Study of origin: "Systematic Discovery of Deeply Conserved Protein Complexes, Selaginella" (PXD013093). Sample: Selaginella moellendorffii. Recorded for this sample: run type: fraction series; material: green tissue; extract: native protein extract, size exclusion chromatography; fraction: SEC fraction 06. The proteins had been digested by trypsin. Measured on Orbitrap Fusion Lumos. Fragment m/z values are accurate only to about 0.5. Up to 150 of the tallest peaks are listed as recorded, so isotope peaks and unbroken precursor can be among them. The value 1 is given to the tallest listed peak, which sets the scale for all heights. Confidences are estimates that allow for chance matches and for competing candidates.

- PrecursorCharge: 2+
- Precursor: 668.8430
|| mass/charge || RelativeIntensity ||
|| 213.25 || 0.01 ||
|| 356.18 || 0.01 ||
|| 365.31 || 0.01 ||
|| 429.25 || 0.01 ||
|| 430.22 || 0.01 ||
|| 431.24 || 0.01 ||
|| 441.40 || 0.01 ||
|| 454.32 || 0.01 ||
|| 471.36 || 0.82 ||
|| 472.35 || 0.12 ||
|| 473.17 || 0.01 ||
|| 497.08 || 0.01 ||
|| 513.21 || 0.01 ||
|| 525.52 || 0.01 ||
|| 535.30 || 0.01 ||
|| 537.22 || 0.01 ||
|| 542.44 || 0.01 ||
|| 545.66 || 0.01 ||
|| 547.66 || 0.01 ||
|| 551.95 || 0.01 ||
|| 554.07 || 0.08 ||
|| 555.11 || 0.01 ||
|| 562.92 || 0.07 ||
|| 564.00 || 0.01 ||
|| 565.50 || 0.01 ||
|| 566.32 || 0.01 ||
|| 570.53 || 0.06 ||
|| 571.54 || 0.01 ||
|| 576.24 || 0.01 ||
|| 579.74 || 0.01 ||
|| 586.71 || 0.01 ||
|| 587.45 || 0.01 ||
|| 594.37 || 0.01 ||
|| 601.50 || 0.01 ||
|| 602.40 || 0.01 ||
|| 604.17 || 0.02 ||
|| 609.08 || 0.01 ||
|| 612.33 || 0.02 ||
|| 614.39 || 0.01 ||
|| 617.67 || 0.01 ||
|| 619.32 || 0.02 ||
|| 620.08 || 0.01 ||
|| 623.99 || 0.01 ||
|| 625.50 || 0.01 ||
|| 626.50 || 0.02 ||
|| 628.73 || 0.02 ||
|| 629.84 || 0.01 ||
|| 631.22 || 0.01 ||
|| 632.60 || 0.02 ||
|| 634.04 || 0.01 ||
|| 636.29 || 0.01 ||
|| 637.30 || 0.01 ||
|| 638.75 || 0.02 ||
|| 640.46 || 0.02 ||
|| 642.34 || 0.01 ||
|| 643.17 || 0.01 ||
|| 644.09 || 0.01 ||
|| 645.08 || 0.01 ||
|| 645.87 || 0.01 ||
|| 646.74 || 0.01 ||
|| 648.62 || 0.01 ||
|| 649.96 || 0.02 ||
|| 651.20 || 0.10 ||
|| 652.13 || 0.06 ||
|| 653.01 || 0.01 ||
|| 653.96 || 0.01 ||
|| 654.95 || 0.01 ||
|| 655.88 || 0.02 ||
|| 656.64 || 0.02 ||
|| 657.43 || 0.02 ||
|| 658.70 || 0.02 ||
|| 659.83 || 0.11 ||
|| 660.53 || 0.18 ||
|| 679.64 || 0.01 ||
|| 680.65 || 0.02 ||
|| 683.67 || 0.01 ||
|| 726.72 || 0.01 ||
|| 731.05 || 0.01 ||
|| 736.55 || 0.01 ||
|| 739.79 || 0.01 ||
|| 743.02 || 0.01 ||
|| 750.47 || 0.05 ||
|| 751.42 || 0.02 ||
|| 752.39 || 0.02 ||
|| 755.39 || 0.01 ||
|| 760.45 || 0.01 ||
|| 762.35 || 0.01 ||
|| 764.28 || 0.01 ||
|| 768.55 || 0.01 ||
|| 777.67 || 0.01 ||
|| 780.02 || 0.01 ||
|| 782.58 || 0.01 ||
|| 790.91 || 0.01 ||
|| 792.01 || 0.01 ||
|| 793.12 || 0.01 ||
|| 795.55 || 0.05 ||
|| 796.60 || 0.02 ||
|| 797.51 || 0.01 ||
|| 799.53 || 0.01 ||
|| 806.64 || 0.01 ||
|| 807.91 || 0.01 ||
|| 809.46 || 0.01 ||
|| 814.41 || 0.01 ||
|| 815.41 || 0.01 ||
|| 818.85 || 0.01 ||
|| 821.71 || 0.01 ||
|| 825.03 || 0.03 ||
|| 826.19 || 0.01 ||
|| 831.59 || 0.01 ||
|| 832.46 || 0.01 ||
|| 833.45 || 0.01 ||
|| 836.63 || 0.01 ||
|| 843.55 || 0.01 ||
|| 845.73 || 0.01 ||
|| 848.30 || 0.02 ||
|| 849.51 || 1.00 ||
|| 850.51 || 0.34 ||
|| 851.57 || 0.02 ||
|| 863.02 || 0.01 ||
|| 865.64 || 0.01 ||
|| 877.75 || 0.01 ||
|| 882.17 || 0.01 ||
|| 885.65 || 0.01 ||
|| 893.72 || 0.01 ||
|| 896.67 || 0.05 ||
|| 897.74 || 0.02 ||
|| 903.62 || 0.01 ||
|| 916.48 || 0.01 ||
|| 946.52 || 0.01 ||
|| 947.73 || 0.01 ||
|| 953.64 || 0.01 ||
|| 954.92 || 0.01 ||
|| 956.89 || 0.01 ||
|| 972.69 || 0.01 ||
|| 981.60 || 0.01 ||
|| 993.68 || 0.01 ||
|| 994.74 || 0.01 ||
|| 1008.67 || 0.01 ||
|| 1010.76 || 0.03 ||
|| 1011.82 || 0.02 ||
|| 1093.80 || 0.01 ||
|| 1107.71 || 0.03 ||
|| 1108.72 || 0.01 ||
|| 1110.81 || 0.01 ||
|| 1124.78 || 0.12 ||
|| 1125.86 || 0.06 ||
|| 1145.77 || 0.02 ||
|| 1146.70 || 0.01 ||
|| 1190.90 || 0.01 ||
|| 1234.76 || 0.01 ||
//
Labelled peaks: 554.07 is y10-H2O++; 562.92 is y10++; 657.43 is b6; 659.83 is prec-H2O++; 795.55 is y7; 796.60 is y7 isotope; 896.67 is y8; 897.74 is y8 isotope; 1010.76 is y9; 1011.82 is y9 isotope; 1107.71 is y10-NH3; 1108.72 is y10-NH3 isotope; 1124.78 is y10; 1125.86 is y10 isotope
First choice: LVNNTDDSIAFK, 0.99
Chemical formula: C58H93N15O21; Backbone bonds with an ion: 5 of 11; Measured neutral mass: 1335.671 Da; Residues the ladder does not order: L1-V2, D7-K12